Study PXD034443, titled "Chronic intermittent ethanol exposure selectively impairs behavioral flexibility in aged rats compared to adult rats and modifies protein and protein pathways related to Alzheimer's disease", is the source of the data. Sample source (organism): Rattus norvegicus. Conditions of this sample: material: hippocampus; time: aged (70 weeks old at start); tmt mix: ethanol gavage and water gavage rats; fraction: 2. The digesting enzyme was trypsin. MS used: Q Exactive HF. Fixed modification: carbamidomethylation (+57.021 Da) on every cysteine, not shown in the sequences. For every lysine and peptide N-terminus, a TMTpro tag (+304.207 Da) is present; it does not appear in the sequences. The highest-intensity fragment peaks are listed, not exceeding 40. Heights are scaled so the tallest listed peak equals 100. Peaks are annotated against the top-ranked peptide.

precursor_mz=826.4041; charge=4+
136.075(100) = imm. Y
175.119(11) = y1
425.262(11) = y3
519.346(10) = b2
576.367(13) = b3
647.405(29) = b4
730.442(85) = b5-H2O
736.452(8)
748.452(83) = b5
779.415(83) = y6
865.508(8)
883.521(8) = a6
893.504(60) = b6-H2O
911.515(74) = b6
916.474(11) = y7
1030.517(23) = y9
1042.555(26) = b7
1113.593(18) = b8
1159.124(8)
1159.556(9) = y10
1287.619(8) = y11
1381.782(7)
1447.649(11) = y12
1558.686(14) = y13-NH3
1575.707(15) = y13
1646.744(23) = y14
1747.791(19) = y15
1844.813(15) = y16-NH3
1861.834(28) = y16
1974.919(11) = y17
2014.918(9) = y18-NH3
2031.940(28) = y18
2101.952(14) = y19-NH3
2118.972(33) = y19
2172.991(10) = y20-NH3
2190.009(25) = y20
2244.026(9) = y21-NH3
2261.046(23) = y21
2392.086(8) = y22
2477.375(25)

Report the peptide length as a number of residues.
A total of 28 residues.

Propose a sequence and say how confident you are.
{"TIGATYMAASGLNTAQCQEGGHPQEHLR": 0.99}

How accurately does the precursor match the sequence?
The calculated m/z comes out at 826.4046, for an error of -0.6 ppm.